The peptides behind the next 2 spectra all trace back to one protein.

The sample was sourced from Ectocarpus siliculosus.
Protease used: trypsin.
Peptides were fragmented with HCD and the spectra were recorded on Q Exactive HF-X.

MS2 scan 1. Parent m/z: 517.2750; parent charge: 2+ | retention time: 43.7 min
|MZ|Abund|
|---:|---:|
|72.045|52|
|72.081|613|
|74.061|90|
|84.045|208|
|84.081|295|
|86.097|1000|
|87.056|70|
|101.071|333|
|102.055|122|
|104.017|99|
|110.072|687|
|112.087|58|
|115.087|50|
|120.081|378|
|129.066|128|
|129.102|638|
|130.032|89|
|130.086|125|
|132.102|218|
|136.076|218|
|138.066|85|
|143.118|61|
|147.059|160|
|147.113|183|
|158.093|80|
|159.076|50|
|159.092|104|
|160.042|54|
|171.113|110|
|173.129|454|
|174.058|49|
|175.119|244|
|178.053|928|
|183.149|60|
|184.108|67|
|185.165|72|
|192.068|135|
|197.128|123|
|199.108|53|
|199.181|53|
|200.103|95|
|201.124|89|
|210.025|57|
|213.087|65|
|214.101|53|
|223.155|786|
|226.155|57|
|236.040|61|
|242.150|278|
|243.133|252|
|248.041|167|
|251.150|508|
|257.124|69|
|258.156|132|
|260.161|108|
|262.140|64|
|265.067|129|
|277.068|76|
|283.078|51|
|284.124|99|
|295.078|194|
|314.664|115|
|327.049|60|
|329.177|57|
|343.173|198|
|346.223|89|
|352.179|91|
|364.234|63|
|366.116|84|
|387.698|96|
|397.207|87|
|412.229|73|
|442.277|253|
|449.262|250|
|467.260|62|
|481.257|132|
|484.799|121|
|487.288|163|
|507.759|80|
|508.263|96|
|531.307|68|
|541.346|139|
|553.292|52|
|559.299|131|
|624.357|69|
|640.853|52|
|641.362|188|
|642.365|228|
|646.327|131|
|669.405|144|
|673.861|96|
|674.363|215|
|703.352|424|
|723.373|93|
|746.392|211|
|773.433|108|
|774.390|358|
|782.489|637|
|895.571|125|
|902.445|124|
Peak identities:
132.102 → y1
260.161 → y2
258.156 → b2
412.229 → b4
559.299 → b5
646.327 → b6
703.352 → b7
352.179 → b7²⁺
774.390 → b8
387.698 → b8²⁺
902.445 → b9
242.150 → y2-H2O
243.133 → y2-NH3
314.664 → b6-H2O²⁺
343.173 → b7-H2O²⁺
531.307 → a5
746.392 → a8
508.263 → parent-H2O²⁺
257.124 → internal GAQ
74.061 → immonium T
84.045 → immonium Q-NH3
86.097 → immonium L/I
101.071 → immonium Q
112.087 → immonium R-NH3
120.081 → immonium F
What it could be: {"RTPGFSGAQL": "almost certain, 99%"}

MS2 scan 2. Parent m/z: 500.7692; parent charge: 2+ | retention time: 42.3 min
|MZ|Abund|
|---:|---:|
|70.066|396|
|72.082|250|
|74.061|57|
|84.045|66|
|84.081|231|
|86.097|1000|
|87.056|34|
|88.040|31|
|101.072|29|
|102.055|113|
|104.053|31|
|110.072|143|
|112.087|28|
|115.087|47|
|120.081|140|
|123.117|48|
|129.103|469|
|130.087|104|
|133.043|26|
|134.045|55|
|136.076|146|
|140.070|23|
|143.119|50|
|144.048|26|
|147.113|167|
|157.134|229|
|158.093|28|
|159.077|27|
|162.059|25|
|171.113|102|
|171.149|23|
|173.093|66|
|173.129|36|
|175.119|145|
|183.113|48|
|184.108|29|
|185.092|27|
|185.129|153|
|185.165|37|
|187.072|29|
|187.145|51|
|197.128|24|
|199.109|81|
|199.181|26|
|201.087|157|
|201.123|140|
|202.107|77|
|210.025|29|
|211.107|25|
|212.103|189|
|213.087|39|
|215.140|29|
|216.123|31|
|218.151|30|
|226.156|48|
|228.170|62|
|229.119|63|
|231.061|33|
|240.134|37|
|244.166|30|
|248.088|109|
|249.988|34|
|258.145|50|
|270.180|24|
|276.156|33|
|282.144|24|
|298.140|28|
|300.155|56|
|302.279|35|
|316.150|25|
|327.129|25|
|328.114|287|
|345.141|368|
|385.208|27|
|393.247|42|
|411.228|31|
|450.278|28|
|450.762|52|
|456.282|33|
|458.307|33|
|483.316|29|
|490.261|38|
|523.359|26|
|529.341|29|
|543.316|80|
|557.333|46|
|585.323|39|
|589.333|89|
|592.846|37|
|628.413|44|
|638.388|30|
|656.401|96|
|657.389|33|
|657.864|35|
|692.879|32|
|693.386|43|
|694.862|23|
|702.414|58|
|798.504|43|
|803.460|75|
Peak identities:
134.045 → y1
248.088 → y2
345.141 → y3
228.170 → b2
456.282 → b4
543.316 → b5
656.401 → b6
231.061 → y2-NH3
327.129 → y3-H2O
328.114 → y3-NH3
638.388 → b6-H2O
298.140 → internal LDS-H2O
316.150 → internal LDS
70.066 → immonium P
72.082 → immonium V
84.081 → immonium K-NH3
86.097 → immonium L/I
87.056 → immonium N
88.040 → immonium D
What it could be: {"VKLDSIPND": "almost certain, 99%"}

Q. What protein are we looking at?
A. FtsH protease (FTSH, D8LBE1).

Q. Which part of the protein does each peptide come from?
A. VKLDSIPND (165-173), RTPGFSGAQL (466-475).

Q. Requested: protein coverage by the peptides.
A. In residues: 19 of 738, or 3%.